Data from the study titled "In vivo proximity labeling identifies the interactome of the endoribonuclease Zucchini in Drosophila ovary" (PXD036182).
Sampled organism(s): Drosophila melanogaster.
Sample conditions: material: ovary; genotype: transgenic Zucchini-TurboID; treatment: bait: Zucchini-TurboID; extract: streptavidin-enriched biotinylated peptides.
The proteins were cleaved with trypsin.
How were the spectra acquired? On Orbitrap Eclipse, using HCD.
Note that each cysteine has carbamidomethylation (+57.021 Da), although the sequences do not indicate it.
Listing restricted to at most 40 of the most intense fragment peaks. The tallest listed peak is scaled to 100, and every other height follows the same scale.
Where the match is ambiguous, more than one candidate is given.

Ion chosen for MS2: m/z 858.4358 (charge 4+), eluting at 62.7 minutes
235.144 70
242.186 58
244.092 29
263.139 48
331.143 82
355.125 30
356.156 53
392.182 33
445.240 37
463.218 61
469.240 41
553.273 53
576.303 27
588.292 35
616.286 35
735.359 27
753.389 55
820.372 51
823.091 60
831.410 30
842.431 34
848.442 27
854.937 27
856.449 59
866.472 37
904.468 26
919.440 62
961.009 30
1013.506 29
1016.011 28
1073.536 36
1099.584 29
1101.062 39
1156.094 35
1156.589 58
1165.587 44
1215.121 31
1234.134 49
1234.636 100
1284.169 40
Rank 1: no peptide assigned
Observed mass: 3429.714 Da